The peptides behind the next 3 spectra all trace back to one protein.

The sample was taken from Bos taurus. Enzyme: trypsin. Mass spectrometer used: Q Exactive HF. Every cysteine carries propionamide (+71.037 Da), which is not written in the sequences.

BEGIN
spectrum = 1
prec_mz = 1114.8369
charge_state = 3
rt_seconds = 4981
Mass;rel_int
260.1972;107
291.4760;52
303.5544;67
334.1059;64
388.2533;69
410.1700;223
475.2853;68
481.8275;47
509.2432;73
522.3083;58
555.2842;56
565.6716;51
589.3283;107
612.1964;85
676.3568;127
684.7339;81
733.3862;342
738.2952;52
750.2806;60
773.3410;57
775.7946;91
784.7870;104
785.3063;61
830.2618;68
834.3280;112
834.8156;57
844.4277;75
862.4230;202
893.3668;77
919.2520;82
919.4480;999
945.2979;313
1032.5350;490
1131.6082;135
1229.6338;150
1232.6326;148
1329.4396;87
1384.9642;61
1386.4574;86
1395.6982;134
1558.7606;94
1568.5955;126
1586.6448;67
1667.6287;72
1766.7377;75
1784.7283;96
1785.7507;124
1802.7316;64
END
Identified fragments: 919.4480 [y10], 1032.5350 [y11], 733.3862 [y8], 945.2979 [b7], 862.4230 [y9], 1232.6326 [y13], 1131.6082 [y12], 1395.6982 [y14], 676.3568 [y7], 1568.5955 [b14-H2O], 260.1972 [y2], 589.3283 [y6], 1784.7283 [b16], 1558.7606 [y15], 1329.4396 [b11], 1386.4574 [b12], 612.1964 [b5], 844.4277 [y9-H2O], 1766.7377 [b16-H2O], 1667.6287 [b15-H2O], 388.2533 [y4], 475.2853 [y5], 830.2618 [b6], 334.1059 [b3]
Peptide call: AM(ox)DYDW(diox)DPEGTGLSVVYYTVLGEGSNSGAIK
How sure: 90%
Other possibilities: -

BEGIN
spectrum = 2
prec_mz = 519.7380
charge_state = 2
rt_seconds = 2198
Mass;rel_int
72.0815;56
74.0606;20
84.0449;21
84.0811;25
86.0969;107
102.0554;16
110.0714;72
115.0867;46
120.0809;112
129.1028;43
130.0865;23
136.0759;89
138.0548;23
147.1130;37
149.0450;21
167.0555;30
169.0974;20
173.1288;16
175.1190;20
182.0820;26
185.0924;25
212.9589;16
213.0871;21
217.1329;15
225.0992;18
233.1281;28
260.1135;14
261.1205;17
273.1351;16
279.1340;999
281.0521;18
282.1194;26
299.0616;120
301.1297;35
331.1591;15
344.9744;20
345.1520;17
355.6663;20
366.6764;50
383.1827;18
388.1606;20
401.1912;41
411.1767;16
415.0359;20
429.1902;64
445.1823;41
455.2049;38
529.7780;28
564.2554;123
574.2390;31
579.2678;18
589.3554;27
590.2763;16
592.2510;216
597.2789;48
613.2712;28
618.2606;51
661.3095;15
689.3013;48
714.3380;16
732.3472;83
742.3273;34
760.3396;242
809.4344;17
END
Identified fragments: 279.1340 [y2], 760.3396 [b7], 592.2510 [b5], 564.2554 [a5], 120.0809 [immonium F], 136.0759 [immonium Y], 732.3472 [a7], 110.0714 [immonium H], 429.1902 [b4], 689.3013 [b6], 445.1823 [internal-GSHY], 401.1912 [a4], 301.1297 [internal-HY], 742.3273 [b7-H2O], 574.2390 [b5-H2O], 282.1194 [internal-GSH], 182.0820 [y1], 388.1606 [internal-SHY], 169.0974 [internal-PA], 225.0992 [internal-SH], 345.1520 [b6(2+)], 273.1351 [internal-HY-CO], 411.1767 [b4-H2O], 661.3095 [a6]
Peptide call: FGSHYPAPY
How sure: 98%
Other possibilities: -

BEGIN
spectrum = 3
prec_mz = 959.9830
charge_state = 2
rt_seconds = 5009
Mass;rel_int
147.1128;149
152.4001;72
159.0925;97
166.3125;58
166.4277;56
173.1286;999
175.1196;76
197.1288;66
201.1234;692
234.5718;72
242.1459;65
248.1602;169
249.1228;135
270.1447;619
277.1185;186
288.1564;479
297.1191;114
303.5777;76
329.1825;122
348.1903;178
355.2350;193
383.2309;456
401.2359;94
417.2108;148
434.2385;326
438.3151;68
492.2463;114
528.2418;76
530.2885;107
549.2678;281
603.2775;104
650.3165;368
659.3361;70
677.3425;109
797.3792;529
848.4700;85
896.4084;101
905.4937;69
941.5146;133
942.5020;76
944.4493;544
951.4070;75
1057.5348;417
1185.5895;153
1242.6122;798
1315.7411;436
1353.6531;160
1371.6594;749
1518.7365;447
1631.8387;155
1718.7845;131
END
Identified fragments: 173.1286 [a2], 1242.6122 [y10], 1371.6594 [y11], 201.1234 [b2], 270.1447 [b3-H2O], 944.4493 [y7], 797.3792 [y6], 288.1564 [b3], 383.2309 [b4-H2O], 1518.7365 [y12], 1057.5348 [y8], 650.3165 [y5], 434.2385 [y3], 549.2678 [y4], 277.1185 [internal-FE], 348.1903 [internal-SLF], 248.1602 [y2], 1353.6531 [b12-NH3], 1185.5895 [y9], 147.1128 [y1], 417.2108 [y3-NH3], 249.1228 [internal-FT], 677.3425 [b6], 530.2885 [b5-H2O], 159.0925 [immonium W], 401.2359 [b4], 659.3361 [b6-H2O]
Peptide call: SISLFEGQLFFTDWTK
How sure: 99%
Other possibilities: -

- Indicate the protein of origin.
  Low-density lipoprotein receptor-related protein 2 (LRP2, F1N6H1).